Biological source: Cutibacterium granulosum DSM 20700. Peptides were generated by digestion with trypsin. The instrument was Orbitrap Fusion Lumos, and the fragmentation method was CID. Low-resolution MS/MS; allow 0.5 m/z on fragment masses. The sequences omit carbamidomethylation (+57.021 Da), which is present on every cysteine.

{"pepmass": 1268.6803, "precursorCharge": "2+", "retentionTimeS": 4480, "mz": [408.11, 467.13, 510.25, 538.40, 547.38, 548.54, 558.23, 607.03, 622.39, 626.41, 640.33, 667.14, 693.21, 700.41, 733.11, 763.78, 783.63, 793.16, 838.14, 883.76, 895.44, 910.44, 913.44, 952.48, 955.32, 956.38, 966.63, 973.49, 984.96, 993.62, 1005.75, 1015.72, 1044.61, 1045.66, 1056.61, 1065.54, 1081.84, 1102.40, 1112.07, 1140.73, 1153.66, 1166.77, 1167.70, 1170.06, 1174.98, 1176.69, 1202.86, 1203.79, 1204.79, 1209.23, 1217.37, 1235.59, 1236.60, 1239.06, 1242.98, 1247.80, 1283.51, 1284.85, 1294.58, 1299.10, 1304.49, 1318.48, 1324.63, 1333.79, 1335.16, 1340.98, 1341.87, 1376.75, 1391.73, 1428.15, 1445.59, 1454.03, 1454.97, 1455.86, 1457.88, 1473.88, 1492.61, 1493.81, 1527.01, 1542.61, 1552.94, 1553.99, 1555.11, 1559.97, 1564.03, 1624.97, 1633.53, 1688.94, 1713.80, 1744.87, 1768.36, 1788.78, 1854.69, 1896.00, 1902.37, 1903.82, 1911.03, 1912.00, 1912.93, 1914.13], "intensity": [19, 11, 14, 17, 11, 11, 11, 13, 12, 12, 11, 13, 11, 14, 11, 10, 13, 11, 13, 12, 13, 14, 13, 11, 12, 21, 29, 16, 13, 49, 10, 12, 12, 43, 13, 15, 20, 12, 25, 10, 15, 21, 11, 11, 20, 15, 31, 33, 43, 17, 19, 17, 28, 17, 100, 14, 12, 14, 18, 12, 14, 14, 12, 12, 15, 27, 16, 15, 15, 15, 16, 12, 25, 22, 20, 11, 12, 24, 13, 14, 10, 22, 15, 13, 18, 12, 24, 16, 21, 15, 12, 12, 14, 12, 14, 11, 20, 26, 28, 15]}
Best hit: unassigned
Observed mass: 2535.346 Da